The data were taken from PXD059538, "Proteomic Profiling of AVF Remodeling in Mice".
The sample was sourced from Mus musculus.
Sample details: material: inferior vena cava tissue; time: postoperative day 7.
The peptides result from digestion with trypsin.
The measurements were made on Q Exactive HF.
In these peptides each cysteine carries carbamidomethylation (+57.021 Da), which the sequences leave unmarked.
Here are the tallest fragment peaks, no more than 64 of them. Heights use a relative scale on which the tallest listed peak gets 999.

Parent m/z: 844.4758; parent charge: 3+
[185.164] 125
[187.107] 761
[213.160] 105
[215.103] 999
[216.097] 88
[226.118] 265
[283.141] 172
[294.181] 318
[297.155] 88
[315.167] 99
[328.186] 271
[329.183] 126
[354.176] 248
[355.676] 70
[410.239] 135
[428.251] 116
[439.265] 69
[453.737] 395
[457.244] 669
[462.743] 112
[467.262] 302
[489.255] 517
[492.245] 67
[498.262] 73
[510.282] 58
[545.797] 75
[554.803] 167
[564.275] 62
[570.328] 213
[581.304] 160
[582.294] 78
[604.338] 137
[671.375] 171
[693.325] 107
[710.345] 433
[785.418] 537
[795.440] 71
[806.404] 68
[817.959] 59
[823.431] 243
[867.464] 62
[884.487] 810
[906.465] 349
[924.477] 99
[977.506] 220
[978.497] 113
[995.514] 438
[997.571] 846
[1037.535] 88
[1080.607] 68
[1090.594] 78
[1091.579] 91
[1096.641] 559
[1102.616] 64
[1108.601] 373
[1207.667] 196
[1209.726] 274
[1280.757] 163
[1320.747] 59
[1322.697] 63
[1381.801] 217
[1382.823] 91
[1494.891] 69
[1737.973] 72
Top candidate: DVIPQGAINELTALVLVNTIYFK
Match confidence: 0.99
Also possible: none close
Modified residues: none | Elemental formula: C118H191N27O34 | Mass error: +0.4 ppm | Intensity explained: 64% | Backbone bonds with an ion: 15 of 22 | Source protein: Antithrombin-III (Serpinc1, P32261) | Species: Mus musculus | Observed mass: 2530.406 Da | Residues whose order the peaks leave open: D1-V2, P4-I8, N9-E10, F22-K23
Peak assignments:
[185.164] 125 <internal VI-CO>
[187.107] 761 <a2>
[213.160] 105 <internal VI>
[215.103] 999 <b2>
[216.097] 88 <internal NT>
[226.118] 265 <internal PQ>
[283.141] 172 <internal PQG>
[294.181] 318 <y2>
[297.155] 88 <internal VNT-H2O>
[315.167] 99 <internal VNT>
[328.186] 271 <b3>
[329.183] 126 <internal NTI>
[354.176] 248 <internal PQGA>
[355.676] 70 <?>
[410.239] 135 <?>
[428.251] 116 <internal LVNT>
[439.265] 69 <?>
[453.737] 395 <?>
[457.244] 669 <y3>
[462.743] 112 <?>
[467.262] 302 <internal PQGAI>
[489.255] 517 <?>
[492.245] 67 <internal NTIY>
[498.262] 73 <?>
[510.282] 58 <?>
[545.797] 75 <?>
[554.803] 167 <?>
[564.275] 62 <?>
[570.328] 213 <y4>
[581.304] 160 <internal PQGAIN>
[582.294] 78 <?>
[604.338] 137 <?>
[671.375] 171 <y5>
[693.325] 107 <?>
[710.345] 433 <?>
[785.418] 537 <y6>
[795.440] 71 <?>
[806.404] 68 <?>
[817.959] 59 <?>
[823.431] 243 <?>
[867.464] 62 <y7-NH3>
[884.487] 810 <y7>
[906.465] 349 <?>
[924.477] 99 <?>
[977.506] 220 <?>
[978.497] 113 <?>
[995.514] 438 <?>
[997.571] 846 <y8>
[1037.535] 88 <?>
[1080.607] 68 <?>
[1090.594] 78 <?>
[1091.579] 91 <?>
[1096.641] 559 <y9>
[1102.616] 64 <y20 2+>
[1108.601] 373 <?>
[1207.667] 196 <?>
[1209.726] 274 <y10>
[1280.757] 163 <y11>
[1320.747] 59 <?>
[1322.697] 63 <b13>
[1381.801] 217 <y12>
[1382.823] 91 <?>
[1494.891] 69 <y13>
[1737.973] 72 <y15>